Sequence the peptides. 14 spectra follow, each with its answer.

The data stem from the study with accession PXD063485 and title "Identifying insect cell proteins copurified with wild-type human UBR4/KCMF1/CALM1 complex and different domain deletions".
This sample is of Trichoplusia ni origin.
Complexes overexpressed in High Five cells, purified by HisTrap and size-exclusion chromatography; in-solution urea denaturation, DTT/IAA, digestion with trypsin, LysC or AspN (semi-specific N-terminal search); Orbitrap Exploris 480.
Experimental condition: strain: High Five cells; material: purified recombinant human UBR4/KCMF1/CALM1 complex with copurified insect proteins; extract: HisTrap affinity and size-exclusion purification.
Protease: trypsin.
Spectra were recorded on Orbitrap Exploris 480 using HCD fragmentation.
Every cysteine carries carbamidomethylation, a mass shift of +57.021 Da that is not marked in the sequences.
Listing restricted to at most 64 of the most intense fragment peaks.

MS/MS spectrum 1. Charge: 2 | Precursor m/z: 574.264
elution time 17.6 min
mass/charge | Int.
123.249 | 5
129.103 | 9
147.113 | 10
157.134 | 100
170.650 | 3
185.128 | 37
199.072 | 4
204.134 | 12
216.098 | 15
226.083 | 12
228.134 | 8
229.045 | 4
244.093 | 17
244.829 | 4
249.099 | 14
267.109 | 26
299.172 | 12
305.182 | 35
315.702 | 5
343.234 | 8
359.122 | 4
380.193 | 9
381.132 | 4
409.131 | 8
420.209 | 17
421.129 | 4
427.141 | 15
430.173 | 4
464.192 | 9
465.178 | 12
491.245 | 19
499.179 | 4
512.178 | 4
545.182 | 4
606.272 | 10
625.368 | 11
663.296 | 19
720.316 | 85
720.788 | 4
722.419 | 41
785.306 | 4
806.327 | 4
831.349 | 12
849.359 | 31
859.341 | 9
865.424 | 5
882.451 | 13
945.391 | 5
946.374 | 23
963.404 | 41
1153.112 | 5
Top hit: ALNEGGDADTGK
How sure: 99%
Bond coverage: 10 of 11
Peak identities:
  157.134 a2+
  720.316 y8+
  963.404 y10+
  185.128 b2+
  305.182 y3+
  849.359 y9+
  946.374 y10-NH3+
  663.296 y7+
  491.245 y5+
  420.209 y4+
  244.093 internal NE
  216.098 internal NE-CO
  831.349 y9-H2O+
  299.172 b3+
  226.083 internal NE-H2O
  204.134 y2+
  606.272 y6+
  147.113 y1+
  129.103 y1-H2O+
  228.134 internal LN
  945.391 y10-H2O+
  359.122 internal EGGD

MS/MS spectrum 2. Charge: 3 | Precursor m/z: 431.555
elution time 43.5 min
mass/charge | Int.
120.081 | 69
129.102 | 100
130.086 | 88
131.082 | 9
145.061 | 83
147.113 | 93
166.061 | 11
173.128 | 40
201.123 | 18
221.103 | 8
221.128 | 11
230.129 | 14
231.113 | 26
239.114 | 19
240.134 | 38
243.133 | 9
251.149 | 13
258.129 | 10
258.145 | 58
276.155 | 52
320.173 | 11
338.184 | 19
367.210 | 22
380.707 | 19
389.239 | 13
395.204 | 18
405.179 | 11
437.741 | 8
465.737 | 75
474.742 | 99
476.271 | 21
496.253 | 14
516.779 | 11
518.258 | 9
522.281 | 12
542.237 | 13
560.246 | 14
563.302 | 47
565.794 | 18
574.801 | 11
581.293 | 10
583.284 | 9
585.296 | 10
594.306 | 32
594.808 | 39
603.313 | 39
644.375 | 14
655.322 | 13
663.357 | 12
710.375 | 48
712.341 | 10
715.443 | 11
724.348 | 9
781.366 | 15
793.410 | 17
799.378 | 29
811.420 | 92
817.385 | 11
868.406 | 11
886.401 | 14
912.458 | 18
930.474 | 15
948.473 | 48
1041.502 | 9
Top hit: SGSIHTFSSIEK
How sure: 99%
Bond coverage: 10 of 11
Peak identities:
  129.102 y1-H2O+
  474.742 y8++
  147.113 y1+
  811.420 y7+
  130.086 y1-NH3+
  145.061 b2+
  465.737 y8-H2O++
  120.081 imm(F)
  258.145 y2-H2O+
  276.155 y2+
  948.473 y8+
  710.375 y6+
  563.302 y5+
  173.128 internal SI-CO
  594.808 y11-H2O++ 13C
  603.313 y11++
  594.306 y11-H2O++
  799.378 b8-H2O+
  476.271 y4+
  239.114 internal HT
  338.184 internal SIH
  565.794 y10-H2O++
  201.123 internal SI
  395.204 internal GSIH
  793.410 y7-H2O+
  930.474 y8-H2O+
  230.129 y4-NH3++
  886.401 b9-H2O+
  251.149 internal IH
  389.239 y3+
  522.281 y9-H2O++
  817.385 b8+
  574.801 y10++
  320.173 internal SIH-H2O
  712.341 b7-H2O+
  583.284 b6+
  243.133 internal IE
  221.103 internal HT-H2O

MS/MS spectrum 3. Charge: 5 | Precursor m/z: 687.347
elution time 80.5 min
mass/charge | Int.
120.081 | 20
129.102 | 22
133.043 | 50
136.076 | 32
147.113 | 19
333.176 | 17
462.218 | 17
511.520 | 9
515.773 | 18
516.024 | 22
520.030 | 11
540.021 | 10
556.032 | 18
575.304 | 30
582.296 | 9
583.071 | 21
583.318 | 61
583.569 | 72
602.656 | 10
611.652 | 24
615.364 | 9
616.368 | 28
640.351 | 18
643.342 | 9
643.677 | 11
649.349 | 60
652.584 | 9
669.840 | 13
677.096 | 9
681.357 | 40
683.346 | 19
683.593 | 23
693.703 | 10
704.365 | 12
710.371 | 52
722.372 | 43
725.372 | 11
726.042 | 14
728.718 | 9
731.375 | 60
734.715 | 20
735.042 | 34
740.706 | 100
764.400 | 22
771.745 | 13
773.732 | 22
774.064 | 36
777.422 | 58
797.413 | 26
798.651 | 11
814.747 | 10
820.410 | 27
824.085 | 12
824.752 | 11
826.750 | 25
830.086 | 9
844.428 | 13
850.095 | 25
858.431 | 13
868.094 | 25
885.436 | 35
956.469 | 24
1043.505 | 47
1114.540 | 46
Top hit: ELARHIGDRDNAVRSAALNCVASAYFLEGEK
How sure: 90%
Bond coverage: 13 of 30
Peak identities:
  740.706 b20+++
  649.349 b18+++
  133.043 imm(C(cam))
  1043.505 y9+
  1114.540 y10+
  722.372 y6+
  774.064 b21+++ 13C
  885.436 y7+
  136.076 imm(Y)
  575.304 y5+
  797.413 b22+++
  850.095 b24+++
  956.469 y8+
  611.652 b17+++
  129.102 y1-H2O+
  773.732 b21+++
  120.081 imm(F)
  147.113 y1+
  515.773 b9-H2O++
  333.176 y3+
  462.218 y4+
  704.365 y6-H2O+
  582.296 b10++

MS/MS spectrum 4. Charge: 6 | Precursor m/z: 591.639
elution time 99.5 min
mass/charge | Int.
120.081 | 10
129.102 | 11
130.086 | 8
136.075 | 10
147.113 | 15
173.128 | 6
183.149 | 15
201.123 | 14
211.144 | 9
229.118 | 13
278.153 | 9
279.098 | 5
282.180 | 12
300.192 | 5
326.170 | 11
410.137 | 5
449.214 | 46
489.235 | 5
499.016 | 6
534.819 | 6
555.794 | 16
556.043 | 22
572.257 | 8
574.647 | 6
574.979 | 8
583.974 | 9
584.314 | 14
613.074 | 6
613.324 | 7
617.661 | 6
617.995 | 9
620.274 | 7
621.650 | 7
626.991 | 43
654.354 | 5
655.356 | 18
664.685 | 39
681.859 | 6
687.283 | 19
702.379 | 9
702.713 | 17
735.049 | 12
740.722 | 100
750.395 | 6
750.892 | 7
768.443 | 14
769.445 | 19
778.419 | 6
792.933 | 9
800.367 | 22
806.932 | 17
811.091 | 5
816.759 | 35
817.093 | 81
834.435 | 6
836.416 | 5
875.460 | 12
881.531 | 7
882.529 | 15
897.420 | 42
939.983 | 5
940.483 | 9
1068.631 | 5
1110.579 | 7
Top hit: NSHLRIGRYHQHLHELLDLDLSPLDYMMK
How sure: 99%
Bond coverage: 15 of 28
Peak identities:
  740.722 b18+++
  817.093 b20+++ 13C
  449.214 y7++
  626.991 b15+++
  897.420 y7+
  664.685 b16+++
  816.759 b20+++
  800.367 y6+
  687.283 y5+
  702.713 b17+++ 13C
  806.932 b13++
  147.113 y1+
  183.149 internal PL-CO
  584.314 b14+++ 13C
  201.123 internal LS
  229.118 internal LD
  875.460 b14++
  326.170 internal PLD
  129.102 y1-H2O+
  136.075 imm(Y)
  702.379 b17+++
  940.483 b15++ 13C
  583.974 b14+++
  278.153 y2+
  211.144 internal PL
  572.257 y4+
  130.086 y1-NH3+
  620.274 internal PLDYM
  750.892 b12++ 13C
  1110.579 b18++
  750.395 b12++
  173.128 internal LS-CO
  681.859 b11++
  279.098 internal DY
  489.235 internal PLDY
  410.137 internal DYM
  939.983 b15++

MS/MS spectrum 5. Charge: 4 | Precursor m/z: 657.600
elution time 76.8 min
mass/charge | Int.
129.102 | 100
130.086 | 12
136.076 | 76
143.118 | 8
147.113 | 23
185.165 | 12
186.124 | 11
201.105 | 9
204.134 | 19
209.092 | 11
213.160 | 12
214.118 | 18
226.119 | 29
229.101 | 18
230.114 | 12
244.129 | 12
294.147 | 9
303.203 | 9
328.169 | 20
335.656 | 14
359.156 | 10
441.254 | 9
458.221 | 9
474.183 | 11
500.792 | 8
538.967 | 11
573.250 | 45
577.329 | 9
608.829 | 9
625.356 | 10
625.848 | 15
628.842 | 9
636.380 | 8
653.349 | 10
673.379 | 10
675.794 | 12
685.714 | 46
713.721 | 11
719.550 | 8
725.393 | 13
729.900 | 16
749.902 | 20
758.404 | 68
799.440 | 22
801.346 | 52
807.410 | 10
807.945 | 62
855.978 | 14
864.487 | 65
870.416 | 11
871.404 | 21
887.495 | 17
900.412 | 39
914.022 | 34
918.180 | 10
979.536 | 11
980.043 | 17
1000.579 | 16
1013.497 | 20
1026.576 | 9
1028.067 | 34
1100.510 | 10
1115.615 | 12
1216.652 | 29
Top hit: DKDDVPMVLVGNKTDLEAERVVGK
How sure: 99%
Bond coverage: 18 of 23
Peak identities:
  129.102 y1-H2O+
  758.404 y14++
  864.487 y16++
  807.945 y15++
  801.346 b7+
  685.714 y19+++
  573.250 b5+
  900.412 b8+
  1028.067 y19++
  914.022 y17++
  226.119 b2-H2O+
  1216.652 y11+
  147.113 y1+
  328.169 internal VPM
  749.902 y14-NH3++
  1013.497 b9+
  204.134 y2+
  229.101 internal PM
  887.495 y8+
  980.043 y18++ 13C
  1000.579 y9+
  729.900 y13++
  335.656 b6++
  855.978 y16-NH3++
  130.086 y1-NH3+
  1115.615 y10+
  244.129 b2+
  185.165 internal VL-CO
  213.160 internal VL
  186.124 y2-H2O+
  474.183 b4+
  979.536 y18++
  538.967 y15+++
  359.156 b3+
  303.203 y3+
  441.254 internal PMVL
  628.842 y23++++
  608.829 y11++
  458.221 internal KDDV
  201.105 internal PM-CO
  500.792 y9++

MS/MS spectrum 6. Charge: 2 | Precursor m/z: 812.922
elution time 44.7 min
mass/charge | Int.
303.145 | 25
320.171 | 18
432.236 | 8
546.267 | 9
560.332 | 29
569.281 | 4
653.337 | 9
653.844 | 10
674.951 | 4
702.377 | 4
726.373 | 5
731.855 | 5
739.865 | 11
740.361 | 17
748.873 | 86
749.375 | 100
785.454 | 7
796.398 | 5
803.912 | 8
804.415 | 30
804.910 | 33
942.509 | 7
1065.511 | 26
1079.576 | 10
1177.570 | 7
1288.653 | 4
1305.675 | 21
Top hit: YRPEHGPLDAWRK
How sure: 99%
Bond coverage: 5 of 12
Peak identities:
  804.910 prec-NH3++ 13C
  804.415 prec-NH3++
  560.332 y4+
  1065.511 b9+
  303.145 b2-NH3+
  1305.675 y11+
  320.171 b2+
  740.361 b12++ 13C
  739.865 b12++
  1079.576 y9+
  653.844 y11++ 13C
  653.337 y11++
  546.267 b4+
  803.912 prec-H2O++
  942.509 y8+
  1288.653 y11-NH3+

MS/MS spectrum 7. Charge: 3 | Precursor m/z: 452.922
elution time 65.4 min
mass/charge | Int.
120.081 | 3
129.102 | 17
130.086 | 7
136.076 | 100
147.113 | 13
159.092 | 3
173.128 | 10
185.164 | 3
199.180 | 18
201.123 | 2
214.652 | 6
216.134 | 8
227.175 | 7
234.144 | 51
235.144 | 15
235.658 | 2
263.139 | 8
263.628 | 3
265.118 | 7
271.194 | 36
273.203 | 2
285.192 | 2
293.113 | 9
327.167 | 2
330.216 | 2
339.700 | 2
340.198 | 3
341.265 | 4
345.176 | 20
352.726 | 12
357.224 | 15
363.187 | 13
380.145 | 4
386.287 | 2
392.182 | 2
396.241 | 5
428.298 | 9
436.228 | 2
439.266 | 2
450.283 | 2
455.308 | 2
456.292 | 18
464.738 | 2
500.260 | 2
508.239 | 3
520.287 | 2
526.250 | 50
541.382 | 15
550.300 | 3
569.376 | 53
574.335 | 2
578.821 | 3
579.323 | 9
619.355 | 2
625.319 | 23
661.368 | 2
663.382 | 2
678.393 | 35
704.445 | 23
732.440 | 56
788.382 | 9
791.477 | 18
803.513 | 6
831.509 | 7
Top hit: SLRVLYVYESK
How sure: 99%
Bond coverage: 9 of 10
Peak identities:
  136.076 imm(Y)
  732.440 b6+
  569.376 b5+
  234.144 y2+
  526.250 y4+
  625.319 y5+
  704.445 a6+
  345.176 y3-H2O+
  456.292 b4+
  129.102 y1-H2O+
  357.224 b3+
  541.382 a5+
  235.144 internal YV-CO
  147.113 y1+
  363.187 y3+
  173.128 a2+
  788.382 y6+
  293.113 internal YE
  428.298 a4+
  216.134 y2-H2O+
  263.139 internal YV
  130.086 y1-NH3+
  831.509 b7+
  265.118 internal YE-CO
  803.513 a7+
  380.145 internal YES
  263.628 y4++
  578.821 y9++
  340.198 b3-NH3+
  508.239 y4-H2O+
  285.192 b5++
  201.123 b2+
  392.182 internal VYE
  439.266 b4-NH3+

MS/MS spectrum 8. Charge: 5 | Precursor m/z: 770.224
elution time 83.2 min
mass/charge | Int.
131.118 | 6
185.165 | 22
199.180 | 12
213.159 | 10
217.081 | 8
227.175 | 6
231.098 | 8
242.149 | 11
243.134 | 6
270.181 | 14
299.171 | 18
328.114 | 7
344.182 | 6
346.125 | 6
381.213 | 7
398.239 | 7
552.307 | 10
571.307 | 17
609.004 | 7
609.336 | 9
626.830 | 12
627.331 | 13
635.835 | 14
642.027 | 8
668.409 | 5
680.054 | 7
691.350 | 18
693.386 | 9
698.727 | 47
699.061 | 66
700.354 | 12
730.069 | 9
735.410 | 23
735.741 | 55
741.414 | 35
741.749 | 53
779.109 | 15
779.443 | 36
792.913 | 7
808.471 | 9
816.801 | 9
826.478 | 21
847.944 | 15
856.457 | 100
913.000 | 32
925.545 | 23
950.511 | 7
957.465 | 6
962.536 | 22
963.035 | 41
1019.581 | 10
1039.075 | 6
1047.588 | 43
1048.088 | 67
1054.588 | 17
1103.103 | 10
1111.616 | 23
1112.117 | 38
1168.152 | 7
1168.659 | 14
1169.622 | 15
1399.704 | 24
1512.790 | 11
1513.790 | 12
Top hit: VIERIGGTVEDTELIQGLVIPHRASNVNGPHRIEK
How sure: 90%
Bond coverage: 15 of 34
Peak identities:
  856.457 y15++
  1048.088 y19++ 13C
  699.061 y19+++ 13C
  741.749 y20+++ 13C
  698.727 y19+++
  1047.588 y19++
  1112.117 y20++ 13C
  779.443 y21+++ 13C
  741.414 y20+++
  913.000 y16++
  1399.704 b13+
  1111.616 y20++
  925.545 b9+
  185.165 a2+
  826.478 b8+
  691.350 b13-H2O++
  299.171 internal IQG
  571.307 y15+++
  1054.588 b10+
  779.109 y21+++
  847.944 y15-NH3++
  1169.622 b11+
  635.835 b12++
  1168.659 y21++ 13C
  270.181 internal GLV
  627.331 b12-H2O++ 13C
  1513.790 b14+ 13C
  626.830 b12-H2O++
  700.354 b13++
  199.180 internal LI-CO
  242.149 internal IQ
  1512.790 b14+
  213.159 b2+
  1103.103 y20-NH3++
  609.336 y16+++ 13C
  808.471 b8-H2O+
  816.801 y22+++
  217.081 internal DT
  642.027 y17+++
  231.098 internal TE
  950.511 y8+
  1168.152 y21++
  398.239 internal QGLV
  609.004 y16+++
  328.114 internal EDT-H2O
  243.134 internal IE
  346.125 internal EDT
  344.182 internal TEL
  227.175 internal LI
  1039.075 y19-NH3++
  668.409 b6+

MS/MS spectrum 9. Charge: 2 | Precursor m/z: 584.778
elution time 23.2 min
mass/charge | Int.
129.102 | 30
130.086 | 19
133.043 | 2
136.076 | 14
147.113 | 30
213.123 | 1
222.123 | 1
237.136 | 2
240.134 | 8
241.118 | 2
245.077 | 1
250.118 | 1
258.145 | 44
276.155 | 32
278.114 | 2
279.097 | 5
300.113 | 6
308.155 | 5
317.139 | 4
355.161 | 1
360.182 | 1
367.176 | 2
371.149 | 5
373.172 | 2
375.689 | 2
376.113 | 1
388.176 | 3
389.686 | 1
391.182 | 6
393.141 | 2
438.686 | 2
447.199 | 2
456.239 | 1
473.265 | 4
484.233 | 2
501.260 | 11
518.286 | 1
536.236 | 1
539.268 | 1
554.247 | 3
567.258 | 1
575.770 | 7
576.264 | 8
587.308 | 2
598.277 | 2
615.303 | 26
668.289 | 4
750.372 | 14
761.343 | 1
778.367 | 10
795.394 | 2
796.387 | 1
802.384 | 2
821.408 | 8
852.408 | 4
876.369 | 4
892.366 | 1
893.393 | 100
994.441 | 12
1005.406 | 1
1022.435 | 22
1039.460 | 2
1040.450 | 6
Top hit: CRAINYDEK
How sure: 90%
Bond coverage: 7 of 8
Peak identities:
  893.393 b7+
  258.145 y2-H2O+
  276.155 y2+
  129.102 y1-H2O+
  147.113 y1+
  615.303 b5+
  1022.435 b8+
  130.086 y1-NH3+
  750.372 a6+
  136.076 imm(Y)
  994.441 a8+
  501.260 b4+
  778.367 b6+
  576.264 prec-NH3++
  575.770 prec-H2O++
  391.182 y3+
  300.113 b2-NH3+
  371.149 b3-NH3+
  308.155 b5++
  279.097 internal YD
  668.289 y5+
  317.139 b2+
  852.408 y7+
  876.369 b7-NH3+
  473.265 a4+
  388.176 b3+
  554.247 y4+
  598.277 b5-NH3+
  133.043 a1+
  373.172 y3-H2O+
  484.233 b4-NH3+
  447.199 b7++
  393.141 internal NYD
  587.308 a5+
  278.114 internal NY
  438.686 b7-NH3++
  250.118 internal NY-CO
  761.343 b6-NH3+
  536.236 y4-H2O+
  389.686 b6++
  360.182 a3+
  245.077 internal DE
  1005.406 b8-NH3+

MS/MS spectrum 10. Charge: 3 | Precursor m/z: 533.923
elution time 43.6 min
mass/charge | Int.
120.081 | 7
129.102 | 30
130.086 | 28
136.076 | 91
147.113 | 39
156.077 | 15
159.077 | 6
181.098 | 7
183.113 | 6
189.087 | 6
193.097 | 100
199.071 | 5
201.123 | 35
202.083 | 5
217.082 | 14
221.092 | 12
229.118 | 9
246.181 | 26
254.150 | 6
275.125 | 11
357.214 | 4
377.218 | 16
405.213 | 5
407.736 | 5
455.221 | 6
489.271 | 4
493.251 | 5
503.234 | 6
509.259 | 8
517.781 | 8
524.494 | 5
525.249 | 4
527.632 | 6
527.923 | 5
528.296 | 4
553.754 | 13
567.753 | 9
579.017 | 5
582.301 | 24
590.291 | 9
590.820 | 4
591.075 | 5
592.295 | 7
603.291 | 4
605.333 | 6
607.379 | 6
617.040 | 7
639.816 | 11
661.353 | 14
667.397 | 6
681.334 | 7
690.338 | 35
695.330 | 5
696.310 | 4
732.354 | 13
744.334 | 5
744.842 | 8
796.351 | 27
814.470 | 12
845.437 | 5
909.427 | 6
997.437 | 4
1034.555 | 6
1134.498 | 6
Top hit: GYTDEGYFQRHVK
How sure: 99%
Bond coverage: 9 of 12
Peak identities:
  193.097 a2+
  136.076 imm(Y)
  147.113 y1+
  690.338 y11++
  129.102 y1-H2O+
  130.086 y1-NH3+
  246.181 y2+
  582.301 y9++
  217.082 internal TD
  221.092 b2+
  814.470 y6+
  639.816 y10++
  509.259 y8-NH3++
  517.781 y8++
  681.334 y11-H2O++
  120.081 imm(F)
  667.397 y5+
  189.087 internal TD-CO
  1034.555 y8+
  527.923 prec-H2O+++
  407.736 y6++
  199.071 internal TD-H2O
  489.271 y7++

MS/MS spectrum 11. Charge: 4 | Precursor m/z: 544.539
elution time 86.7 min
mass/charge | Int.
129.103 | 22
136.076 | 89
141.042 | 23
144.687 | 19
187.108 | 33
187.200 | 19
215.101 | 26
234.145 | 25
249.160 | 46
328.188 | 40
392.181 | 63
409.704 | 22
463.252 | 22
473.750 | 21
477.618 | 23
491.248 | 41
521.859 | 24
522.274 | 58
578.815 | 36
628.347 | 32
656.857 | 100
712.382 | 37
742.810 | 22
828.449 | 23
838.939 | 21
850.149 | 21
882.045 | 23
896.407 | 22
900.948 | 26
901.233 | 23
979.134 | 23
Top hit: YIDVLMQGVISQHGRMLSK
How sure: 90%
Bond coverage: 8 of 18
Peak identities:
  656.857 y12++
  136.076 imm(Y)
  392.181 b3+
  522.274 y9++
  249.160 a2+
  491.248 b4+
  328.188 internal IDV
  712.382 y13-NH3++
  578.815 y10++
  187.108 internal DV-CO
  628.347 y11++
  215.101 internal DV
  234.145 y2+
  828.449 y7+
  463.252 a4+
  129.103 y1-H2O+

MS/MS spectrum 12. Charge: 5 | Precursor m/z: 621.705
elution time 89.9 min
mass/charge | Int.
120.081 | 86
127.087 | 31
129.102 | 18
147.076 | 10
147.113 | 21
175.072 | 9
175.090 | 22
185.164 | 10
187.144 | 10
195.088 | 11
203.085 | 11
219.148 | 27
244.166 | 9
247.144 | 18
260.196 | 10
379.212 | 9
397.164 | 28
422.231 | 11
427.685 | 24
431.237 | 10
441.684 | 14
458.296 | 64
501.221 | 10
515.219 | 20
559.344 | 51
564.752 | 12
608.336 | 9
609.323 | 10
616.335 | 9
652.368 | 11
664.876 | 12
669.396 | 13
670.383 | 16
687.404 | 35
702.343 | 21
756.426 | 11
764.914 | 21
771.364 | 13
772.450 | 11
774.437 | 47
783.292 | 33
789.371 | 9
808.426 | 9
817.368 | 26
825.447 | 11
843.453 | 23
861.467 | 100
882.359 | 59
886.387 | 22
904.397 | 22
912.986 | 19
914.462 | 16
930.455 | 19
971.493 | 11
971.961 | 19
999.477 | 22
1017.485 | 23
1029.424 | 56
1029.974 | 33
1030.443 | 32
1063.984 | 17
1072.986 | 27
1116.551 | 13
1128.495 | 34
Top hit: AMGHPCEVFVIDTRTIDDSVSSQTPTLK
How sure: 99%
Bond coverage: 15 of 27
Peak identities:
  861.467 y8+
  120.081 imm(F)
  458.296 y4+
  882.359 b8+
  1029.424 b9+
  559.344 y5+
  774.437 y7+
  687.404 y6+
  1128.495 b10+
  783.292 b7+
  397.164 b4+
  219.148 internal VF-CO
  1072.986 b19++
  843.453 y8-H2O+
  175.090 a2+
  147.113 y1+
  515.219 b9++
  971.961 b17++
  129.102 y1-H2O+
  247.144 internal VF
  1063.984 b19-H2O++
  670.383 y6-NH3+
  441.684 b8++
  669.396 y6-H2O+
  564.752 b10++
  422.231 y8-H2O++
  203.085 b2+
  756.426 y7-H2O+
  195.088 internal GH
  147.076 internal SS-CO
  260.196 y2+
  431.237 y8++
  175.072 internal SS
  379.212 y7-NH3++

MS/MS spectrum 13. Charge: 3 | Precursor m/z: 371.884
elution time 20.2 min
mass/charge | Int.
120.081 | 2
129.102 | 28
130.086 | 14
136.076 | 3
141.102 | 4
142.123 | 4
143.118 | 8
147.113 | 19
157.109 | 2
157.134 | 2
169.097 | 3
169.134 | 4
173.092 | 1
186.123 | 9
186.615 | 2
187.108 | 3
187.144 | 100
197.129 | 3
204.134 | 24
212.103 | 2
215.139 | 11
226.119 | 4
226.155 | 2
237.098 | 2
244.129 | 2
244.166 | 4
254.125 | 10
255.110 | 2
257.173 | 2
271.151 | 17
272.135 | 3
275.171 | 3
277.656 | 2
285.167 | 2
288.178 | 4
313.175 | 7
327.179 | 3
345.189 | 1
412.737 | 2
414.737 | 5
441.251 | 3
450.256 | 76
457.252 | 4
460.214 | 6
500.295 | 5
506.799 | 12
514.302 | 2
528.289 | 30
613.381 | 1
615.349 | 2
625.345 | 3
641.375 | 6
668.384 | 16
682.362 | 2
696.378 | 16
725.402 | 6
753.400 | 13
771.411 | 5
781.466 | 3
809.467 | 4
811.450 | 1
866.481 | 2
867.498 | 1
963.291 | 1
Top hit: TLAGRTAAPAGK
How sure: 99%
Bond coverage: 9 of 11
Peak identities:
  187.144 a2+
  450.256 y10++
  129.102 y1-H2O+
  204.134 y2+
  147.113 y1+
  130.086 y1-NH3+
  506.799 y11++
  215.139 b2+
  186.123 y2-H2O+
  414.737 y9++
  141.102 internal AP-CO
  226.119 internal PAG
  187.108 y2-NH3+
  169.097 internal AP
  441.251 y10-H2O++
  197.129 b2-H2O+
  275.171 y3+
  285.167 internal AGR
  514.302 y6+
  615.349 y7+
  244.129 internal TAA
  186.615 y4++
  173.092 internal TA

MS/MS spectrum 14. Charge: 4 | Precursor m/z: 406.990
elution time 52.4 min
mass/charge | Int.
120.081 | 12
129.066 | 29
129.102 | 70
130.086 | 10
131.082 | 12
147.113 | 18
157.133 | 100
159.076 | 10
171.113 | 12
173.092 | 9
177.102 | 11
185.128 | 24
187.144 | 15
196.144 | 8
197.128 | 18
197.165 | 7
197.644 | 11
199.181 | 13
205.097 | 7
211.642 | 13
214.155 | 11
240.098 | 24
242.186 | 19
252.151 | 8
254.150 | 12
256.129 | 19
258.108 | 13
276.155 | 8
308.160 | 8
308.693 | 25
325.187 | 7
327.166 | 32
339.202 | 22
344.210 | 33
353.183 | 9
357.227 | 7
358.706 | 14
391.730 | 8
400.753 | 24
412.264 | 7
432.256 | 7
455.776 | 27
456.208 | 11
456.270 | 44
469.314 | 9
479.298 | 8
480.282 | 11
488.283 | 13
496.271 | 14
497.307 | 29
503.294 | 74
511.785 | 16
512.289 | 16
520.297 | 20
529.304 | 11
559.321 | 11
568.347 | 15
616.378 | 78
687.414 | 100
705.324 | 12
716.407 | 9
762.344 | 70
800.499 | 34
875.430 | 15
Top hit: KLPTGAEQLALAREK
How sure: 99%
Bond coverage: 10 of 14
Peak identities:
  687.414 y6+
  157.133 internal LA-CO
  616.378 y5+
  503.294 y4+
  129.102 y1-H2O+
  456.270 y8-NH3++
  800.499 y7+
  344.210 y6++
  327.166 internal PTGA
  129.066 internal GA
  497.307 b5+
  455.776 y8-H2O++
  308.693 y5++
  400.753 y7++
  185.128 internal LA
  240.098 internal EQ-H2O
  520.297 y9-H2O++
  242.186 b2+
  256.129 internal PTG
  147.113 y1+
  568.347 b6+
  211.642 b4-H2O++
  258.108 internal EQ
  131.082 internal TG-CO
  529.304 y9++
  480.282 b5-NH3+
  456.208 internal PTGAE
  130.086 y1-NH3+
  159.076 internal TG
  469.314 a5+
  479.298 b5-H2O+
  252.151 y4++
  276.155 y2+
  412.264 internal ALAR
  432.256 y3+